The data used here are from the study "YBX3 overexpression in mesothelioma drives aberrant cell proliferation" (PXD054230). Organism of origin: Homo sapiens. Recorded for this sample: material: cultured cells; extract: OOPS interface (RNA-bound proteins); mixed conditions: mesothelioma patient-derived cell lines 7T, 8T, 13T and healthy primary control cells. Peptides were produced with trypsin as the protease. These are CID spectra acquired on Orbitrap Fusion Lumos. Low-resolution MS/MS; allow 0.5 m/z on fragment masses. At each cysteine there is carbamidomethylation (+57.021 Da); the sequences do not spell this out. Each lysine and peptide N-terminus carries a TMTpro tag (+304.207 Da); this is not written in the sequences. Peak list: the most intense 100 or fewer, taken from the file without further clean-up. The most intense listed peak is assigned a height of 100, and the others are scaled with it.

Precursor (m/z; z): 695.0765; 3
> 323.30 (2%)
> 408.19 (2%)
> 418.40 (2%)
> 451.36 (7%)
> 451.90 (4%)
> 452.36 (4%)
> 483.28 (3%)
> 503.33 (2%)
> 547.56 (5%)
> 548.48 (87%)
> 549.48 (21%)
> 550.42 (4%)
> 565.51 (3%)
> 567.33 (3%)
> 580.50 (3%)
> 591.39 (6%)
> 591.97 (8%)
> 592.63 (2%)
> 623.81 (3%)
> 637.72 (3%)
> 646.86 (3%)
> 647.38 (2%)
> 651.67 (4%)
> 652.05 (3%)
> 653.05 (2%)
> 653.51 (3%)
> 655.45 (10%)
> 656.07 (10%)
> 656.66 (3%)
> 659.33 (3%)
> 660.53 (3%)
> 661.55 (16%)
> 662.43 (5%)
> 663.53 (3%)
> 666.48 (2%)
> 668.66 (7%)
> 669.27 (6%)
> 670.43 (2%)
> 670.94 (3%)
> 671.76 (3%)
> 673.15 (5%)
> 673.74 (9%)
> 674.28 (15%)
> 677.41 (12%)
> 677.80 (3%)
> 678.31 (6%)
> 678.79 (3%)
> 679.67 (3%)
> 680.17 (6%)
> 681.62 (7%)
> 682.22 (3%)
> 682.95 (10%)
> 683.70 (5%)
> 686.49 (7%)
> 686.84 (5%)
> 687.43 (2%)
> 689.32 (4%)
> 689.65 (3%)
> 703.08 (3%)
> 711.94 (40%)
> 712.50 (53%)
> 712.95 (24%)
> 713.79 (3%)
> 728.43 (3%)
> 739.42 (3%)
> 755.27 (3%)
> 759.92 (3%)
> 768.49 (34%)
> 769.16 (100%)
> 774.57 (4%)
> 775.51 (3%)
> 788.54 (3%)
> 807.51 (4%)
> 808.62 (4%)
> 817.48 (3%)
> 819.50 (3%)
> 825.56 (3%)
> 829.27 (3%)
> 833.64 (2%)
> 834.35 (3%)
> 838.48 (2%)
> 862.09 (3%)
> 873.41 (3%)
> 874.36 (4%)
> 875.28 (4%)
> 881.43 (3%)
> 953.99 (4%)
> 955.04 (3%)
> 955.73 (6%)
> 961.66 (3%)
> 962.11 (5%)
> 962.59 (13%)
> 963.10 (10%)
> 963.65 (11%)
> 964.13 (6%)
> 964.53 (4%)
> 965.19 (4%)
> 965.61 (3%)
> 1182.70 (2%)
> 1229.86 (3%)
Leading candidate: NM(ox)LQFNLQILPK (confidence 99%)
Calculated monoisotopic mass: 2082.2157 Da
Error: -3.8 ppm
Cleavages seen: 5 of 11
Source protein: Eukaryotic translation initiation factor 3 subunit D (EIF3D, O15371)
Protein positions: 113-124
Protein's organism: Homo sapiens
Residues the ladder does not order: N1-Q4, F5-Q8
Peak labels: y1 = 451.36 | y2 = 548.48 | y2 M+1 = 549.48 | b8^2+ = 655.45 | y3 = 661.55 | b9^2+ = 711.94 | b10^2+ = 768.49 | y4 = 774.57 | b4 = 807.51